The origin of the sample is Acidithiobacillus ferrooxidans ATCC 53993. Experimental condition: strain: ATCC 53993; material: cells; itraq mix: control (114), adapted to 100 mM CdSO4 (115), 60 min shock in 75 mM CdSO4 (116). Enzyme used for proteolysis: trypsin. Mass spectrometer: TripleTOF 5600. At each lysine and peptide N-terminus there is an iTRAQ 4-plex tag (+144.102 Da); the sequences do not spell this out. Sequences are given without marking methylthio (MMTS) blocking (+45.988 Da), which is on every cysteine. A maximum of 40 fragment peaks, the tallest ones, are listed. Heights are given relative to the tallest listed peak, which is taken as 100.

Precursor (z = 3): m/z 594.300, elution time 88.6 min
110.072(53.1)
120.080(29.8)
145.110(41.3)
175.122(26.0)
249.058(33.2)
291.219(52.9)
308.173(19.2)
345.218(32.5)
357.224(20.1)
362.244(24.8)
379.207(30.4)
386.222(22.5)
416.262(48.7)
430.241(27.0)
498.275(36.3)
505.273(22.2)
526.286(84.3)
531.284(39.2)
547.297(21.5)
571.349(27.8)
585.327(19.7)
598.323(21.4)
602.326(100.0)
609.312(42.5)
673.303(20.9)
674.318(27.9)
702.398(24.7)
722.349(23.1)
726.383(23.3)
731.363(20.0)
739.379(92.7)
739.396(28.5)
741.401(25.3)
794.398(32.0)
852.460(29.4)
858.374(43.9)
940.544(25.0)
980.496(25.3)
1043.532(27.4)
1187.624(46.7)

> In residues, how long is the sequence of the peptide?
14 amino acid residues.

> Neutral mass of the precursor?
The calculation (m/z − 1.00728) × 3 returns 1779.878 Da.

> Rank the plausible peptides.
YAFM[Oxidation]ANAIHADQLR, 0.99

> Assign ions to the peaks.
  602.326 y5
  739.379 y6
  526.286 b3
  110.072 Imm-H
  416.262 y3
  609.312 b4-CH4SO
  145.110 whole tag
  531.284 y4
  498.275 a3
  794.398 b6-CH4SO
  379.207 b2
  120.080 Imm-F
  852.460 y7
  674.318 b11-H2O++
  175.122 y1
  722.349 y6-NH3
  673.303 b4
  308.173 b1